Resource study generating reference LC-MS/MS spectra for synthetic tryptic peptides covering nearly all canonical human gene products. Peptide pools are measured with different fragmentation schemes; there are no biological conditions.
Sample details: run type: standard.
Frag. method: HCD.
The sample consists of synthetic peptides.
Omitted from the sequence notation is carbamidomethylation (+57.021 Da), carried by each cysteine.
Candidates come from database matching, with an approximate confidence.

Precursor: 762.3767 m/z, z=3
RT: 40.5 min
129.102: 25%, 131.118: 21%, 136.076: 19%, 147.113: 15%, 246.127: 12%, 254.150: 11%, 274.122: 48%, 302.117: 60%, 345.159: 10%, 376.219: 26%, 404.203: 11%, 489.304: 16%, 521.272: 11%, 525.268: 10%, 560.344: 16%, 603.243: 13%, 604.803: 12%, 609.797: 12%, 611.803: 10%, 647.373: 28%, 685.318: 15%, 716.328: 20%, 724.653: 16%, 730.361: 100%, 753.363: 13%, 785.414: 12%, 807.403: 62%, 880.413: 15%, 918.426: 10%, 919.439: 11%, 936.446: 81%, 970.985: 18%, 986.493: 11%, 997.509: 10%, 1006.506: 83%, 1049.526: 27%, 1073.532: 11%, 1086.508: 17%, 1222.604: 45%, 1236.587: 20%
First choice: LCAEEIKAASYIECSALTQK, probability 99%
Mods: only the fixed ones; Molecular formula: C97H161N25O34S2; Monoisotopic mass: 2284.1079 Da; Error: +0.2 ppm; Precursor neutral mass: 2284.108 Da; Order taken from the database: K7-A9, T18-Q19
Marked peaks:
y1: 147.113
y3: 376.219
y4: 489.304
y5: 560.344
y6: 647.373
y7: 807.403
y7++: 404.203
y8: 936.446
y9: 1049.526
y9++: 525.268
y17++: 970.985
y18++: 1006.506
y19++: 1086.508
b2: 274.122
b3: 345.159
b5: 603.243
b6: 716.328
b9: 986.493
b10: 1073.532
b11: 1236.587
y1-H2O: 129.102
y8-H2O: 918.426
y18-H2O++: 997.509
b11-H2O++: 609.797
a2: 246.127
imm Y: 136.076